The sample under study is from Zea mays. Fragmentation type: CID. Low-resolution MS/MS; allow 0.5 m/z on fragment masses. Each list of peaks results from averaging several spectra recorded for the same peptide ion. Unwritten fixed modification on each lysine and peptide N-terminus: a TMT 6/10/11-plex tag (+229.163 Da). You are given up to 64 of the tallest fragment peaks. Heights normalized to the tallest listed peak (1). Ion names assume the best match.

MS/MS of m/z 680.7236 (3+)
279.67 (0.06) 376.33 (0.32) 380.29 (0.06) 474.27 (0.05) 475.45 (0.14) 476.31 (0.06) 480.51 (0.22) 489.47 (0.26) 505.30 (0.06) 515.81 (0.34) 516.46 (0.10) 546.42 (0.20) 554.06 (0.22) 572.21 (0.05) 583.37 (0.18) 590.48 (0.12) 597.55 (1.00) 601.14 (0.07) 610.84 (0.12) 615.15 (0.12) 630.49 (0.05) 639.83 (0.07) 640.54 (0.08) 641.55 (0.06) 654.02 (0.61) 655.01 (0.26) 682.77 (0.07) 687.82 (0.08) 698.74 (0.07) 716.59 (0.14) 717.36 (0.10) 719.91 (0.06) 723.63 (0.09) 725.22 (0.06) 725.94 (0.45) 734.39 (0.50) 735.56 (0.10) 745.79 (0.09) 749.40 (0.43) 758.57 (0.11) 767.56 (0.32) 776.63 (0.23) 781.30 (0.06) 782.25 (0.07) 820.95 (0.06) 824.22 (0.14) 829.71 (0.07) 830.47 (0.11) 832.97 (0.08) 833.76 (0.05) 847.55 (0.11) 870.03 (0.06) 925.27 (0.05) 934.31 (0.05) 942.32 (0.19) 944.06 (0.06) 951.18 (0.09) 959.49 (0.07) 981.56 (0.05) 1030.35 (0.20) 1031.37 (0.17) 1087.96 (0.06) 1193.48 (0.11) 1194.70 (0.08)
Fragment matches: {"y1 +K": 376.33, "y2 +I": 489.47, "y3 +T": 590.48, "y5 +GS": 734.39, "y6 +L": 847.55, "b4^2": 380.29, "b5 +A": 830.47, "b6 +E": 959.49, "b6^2": 480.51, "b7^2 +A": 515.81, "b8 +Y": 1193.48, "b8^2": 597.55, "b9^2 +L": 654.02, "b11^2 +GS": 725.94, "b12^2 +T": 776.63, "b13^2 +I": 832.97, "b12-H2O^2": 767.56, "b13-H2O^2": 824.22, "y5 M+1": 735.56}
Shortlist:
* MREIAEAYLGSTIK, 99%
Monoisotopic mass: 2039.1491 Da
Matched intensity: 53%